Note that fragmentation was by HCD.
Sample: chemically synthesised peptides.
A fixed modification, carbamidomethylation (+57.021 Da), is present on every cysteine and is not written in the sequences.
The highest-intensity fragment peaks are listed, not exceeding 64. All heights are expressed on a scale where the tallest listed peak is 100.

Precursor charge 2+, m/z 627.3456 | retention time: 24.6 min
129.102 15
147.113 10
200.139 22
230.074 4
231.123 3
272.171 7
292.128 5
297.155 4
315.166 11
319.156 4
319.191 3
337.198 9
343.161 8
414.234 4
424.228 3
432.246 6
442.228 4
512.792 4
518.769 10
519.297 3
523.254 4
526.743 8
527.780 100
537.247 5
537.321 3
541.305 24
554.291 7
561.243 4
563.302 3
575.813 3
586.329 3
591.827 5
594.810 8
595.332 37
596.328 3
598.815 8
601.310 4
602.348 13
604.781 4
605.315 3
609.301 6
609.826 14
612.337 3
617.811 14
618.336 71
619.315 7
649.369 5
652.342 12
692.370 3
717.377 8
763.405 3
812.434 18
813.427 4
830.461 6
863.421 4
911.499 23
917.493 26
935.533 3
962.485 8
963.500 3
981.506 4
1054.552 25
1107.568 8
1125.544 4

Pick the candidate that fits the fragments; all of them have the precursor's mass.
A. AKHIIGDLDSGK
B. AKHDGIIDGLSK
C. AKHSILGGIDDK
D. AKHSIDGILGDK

D, i.e. AKHSIDGILGDK.

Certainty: firm
Fragment annotation: 147.113: y1; 319.156: y3; 432.246: y4; 602.348: y6; 717.377: y7; 830.461: y8; 917.493: y9; 1054.552: y10; 527.780: y10^2; 591.827: y11^2; 200.139: b2; 337.198: b3; 424.228: b4; 537.321: b5; 652.342: b6; 935.533: b9; 1107.568: b11; 554.291: b11^2; 129.102: y1-18; 414.234: y4-18; 813.427: y8-17; 518.769: y10-18^2; 319.191: b3-18; 519.297: b5-18; 618.336: parent-18^2